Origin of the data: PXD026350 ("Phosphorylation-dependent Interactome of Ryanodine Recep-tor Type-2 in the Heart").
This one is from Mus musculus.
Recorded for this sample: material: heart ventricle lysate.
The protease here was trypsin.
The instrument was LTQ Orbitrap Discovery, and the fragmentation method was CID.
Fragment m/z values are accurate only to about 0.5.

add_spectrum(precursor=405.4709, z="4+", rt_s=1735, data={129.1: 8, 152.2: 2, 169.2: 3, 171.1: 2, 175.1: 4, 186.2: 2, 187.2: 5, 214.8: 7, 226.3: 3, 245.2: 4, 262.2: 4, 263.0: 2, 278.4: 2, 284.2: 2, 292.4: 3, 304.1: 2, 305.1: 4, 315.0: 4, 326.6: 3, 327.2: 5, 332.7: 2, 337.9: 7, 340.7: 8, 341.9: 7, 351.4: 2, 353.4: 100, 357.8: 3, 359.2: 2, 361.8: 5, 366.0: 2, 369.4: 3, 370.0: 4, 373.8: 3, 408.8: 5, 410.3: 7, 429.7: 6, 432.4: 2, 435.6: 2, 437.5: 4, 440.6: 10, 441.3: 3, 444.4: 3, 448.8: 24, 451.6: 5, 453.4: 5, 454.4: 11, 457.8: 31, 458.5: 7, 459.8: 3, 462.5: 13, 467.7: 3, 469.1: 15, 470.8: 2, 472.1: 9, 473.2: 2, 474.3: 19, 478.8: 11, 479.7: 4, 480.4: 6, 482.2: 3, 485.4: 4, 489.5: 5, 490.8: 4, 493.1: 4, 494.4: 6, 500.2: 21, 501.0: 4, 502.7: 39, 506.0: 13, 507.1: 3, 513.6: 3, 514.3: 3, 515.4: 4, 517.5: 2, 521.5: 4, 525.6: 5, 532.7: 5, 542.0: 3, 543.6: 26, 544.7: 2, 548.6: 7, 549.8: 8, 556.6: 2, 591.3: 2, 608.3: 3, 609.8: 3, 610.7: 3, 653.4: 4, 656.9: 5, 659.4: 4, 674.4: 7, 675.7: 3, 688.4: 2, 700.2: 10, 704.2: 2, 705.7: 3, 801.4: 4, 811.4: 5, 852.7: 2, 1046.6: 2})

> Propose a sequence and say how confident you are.
1. LTGKGVDQDPKGTFR, 99%

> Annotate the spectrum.
y1 = 175.1 | a2 = 187.2 | y6²⁺ = 353.4 | b9-H2O²⁺ = 448.8 | b9²⁺ = 457.8 | y13³⁺ = 469.1 | y14³⁺ = 502.7 | y5 = 608.3

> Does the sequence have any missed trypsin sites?
2 missed: after K4 and K11.

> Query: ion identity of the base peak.
m/z 353.4 is y6²⁺: the last 6 residues (PKGTFR), charge 2+.